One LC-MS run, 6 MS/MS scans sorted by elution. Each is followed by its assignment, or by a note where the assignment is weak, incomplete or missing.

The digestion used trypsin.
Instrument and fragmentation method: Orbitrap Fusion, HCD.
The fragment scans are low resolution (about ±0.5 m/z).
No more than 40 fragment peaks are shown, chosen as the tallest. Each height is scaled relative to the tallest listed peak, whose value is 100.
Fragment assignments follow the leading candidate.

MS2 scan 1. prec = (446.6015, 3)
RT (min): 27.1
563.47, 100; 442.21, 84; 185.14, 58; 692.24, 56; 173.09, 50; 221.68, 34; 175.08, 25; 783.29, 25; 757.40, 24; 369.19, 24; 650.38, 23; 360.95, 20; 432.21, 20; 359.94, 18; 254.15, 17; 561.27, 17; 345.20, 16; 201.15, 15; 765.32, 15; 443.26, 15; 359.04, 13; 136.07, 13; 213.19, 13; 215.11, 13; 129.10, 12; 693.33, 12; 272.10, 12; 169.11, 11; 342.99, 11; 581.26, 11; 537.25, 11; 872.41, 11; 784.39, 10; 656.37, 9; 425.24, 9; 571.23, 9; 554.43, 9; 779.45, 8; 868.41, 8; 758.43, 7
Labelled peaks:
175.08 y1
345.20 y3
173.09 y3^2
442.21 y4
221.68 y4^2
656.37 y6
757.40 y7
872.41 y8
563.47 y10^2
213.19 b2
581.26 b5
783.29 b7
425.24 y4-17
554.43 y10-18^2
185.14 a2
868.41 a8
443.26 y4+i
758.43 y7+i
784.39 b7+i
Candidate: VIPRN(deam)TTIPVAR
ID confidence: 70%
Runners-up: VIPR(cit)NTTIPVAR (30%)
The doubt is over which residue is modified.

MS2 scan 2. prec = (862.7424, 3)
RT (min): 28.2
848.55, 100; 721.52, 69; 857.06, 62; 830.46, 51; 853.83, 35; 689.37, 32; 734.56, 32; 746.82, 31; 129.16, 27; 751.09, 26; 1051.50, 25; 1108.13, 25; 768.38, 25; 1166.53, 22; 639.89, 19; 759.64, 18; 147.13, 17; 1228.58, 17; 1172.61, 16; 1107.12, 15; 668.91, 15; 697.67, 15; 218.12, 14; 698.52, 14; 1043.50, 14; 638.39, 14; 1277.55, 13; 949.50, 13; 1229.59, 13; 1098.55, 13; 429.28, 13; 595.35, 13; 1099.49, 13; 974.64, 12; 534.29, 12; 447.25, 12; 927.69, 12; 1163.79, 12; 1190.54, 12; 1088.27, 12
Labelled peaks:
147.13 y1
218.12 y2
689.37 y7
1051.50 y10
1166.53 y11
1043.50 y20^2
1108.13 y21^2
1172.61 y22^2
638.39 b5
768.38 b14^2
949.50 b17^2
129.16 y1-18
857.06 parent-18^3
Candidate: K(carb)AEEHISSSHGDVDYAQASAELAK
ID confidence: 35%

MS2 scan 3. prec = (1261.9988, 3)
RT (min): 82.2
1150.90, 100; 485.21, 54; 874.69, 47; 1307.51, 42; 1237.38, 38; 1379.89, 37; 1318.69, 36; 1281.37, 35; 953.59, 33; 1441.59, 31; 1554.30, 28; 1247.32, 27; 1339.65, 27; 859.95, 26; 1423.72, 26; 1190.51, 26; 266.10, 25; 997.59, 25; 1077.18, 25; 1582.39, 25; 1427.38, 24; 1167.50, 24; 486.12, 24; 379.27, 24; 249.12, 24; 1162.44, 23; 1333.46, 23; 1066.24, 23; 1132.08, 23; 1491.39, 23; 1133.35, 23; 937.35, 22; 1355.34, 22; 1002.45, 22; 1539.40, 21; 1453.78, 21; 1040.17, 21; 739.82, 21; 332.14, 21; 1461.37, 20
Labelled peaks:
485.21 y5
953.59 y10
1281.37 y25^2
1423.72 y28^2
1554.30 y30^2
1582.39 y31^2
266.10 b2
379.27 b3
937.35 b9
1133.35 b22^2
1318.69 b25^2
249.12 b2-17
1453.78 a15
Candidate: HQIAAVGLFLGDGDSVKVTQLDEELGHVGLAQPGSPK isolated at M+1
ID confidence: 90%

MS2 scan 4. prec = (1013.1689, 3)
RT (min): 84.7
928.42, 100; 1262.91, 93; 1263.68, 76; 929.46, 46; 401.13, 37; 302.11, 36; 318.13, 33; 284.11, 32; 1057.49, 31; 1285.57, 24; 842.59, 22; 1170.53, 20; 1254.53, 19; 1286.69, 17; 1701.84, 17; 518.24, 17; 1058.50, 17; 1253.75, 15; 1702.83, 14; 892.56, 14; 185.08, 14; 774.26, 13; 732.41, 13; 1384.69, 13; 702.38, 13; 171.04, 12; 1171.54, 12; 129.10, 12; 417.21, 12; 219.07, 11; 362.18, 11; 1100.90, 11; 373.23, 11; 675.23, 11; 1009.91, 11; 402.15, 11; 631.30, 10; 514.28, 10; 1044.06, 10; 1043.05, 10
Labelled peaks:
318.13 y3
518.24 y5
631.30 y6
702.38 y7
1044.06 y19^2
1100.90 y20^2
1262.91 y23^2
302.11 b3
401.13 b4
514.28 b5
129.10 y1-18
1253.75 y23-18^2
185.08 b2-18
284.11 b3-18
373.23 a4
1701.84 a16
402.15 b4+i
Candidate: TTVVIPPQ(deam)NDIDLHANDMNFVAIAENGK
ID confidence: 35%
Runners-up: TTVVIPPQN(deam)DIDLHANDMNFVAIAENGK (30%); TTVVIPPQNDIDLHAN(deam)DMNFVAIAENGK (10%); TTVVIPPQNDIDLHANDMN(deam)FVAIAENGK (10%)
The doubt is over which residue is modified.

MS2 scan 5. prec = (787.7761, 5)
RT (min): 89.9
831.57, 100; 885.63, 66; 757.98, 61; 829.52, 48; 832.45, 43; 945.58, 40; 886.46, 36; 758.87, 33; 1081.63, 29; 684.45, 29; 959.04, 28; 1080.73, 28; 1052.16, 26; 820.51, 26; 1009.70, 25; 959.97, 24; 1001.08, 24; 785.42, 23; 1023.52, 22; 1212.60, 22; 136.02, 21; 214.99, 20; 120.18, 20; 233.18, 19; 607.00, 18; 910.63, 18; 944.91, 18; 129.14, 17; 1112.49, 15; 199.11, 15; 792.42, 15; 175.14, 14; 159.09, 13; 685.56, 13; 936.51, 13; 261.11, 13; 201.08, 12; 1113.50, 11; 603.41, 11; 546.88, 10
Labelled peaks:
175.14 y1
684.45 y12^2
757.98 y13^2
831.57 y14^2
944.91 y16^2
1009.70 y17^2
785.42 b14^2
959.04 b17^2
1023.52 b18^2
1080.73 b19^2
261.11 b2-18
885.63 b16^2 or b23^3
120.18 imm(F)
136.02 imm(Y)
Candidate: M(ox)MRPGEPPTREAAESLFENLFFSEDRYDLSAVGR isolated at M+1
ID confidence: 20%
Runners-up: M(ox)MRPGEPPTREAAESLFEN(deam)LFFSEDRYDLSAVGR (15%)

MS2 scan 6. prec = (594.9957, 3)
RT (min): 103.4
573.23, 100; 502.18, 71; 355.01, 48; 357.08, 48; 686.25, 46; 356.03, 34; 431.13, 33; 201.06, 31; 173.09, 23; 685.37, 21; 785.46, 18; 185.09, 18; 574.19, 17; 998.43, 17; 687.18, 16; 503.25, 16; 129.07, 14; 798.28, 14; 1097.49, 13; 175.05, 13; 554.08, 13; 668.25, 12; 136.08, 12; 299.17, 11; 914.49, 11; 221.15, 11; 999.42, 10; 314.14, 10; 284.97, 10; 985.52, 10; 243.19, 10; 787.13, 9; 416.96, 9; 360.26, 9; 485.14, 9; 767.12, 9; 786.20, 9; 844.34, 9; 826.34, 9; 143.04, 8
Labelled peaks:
175.05 y1
360.26 y3
431.13 y4
502.18 y5
573.23 y6
686.25 y7
785.46 y8
914.49 y9
985.52 y10
201.06 b2
314.14 b3
685.37 b6
798.28 b7
998.43 b9
1097.49 b10
173.09 a2
503.25 y5+i
574.19 y6+i
687.18 y7+i
999.42 b9+i
Candidate: AELEAK(carb)LAEVLAAANAR
ID confidence: 80%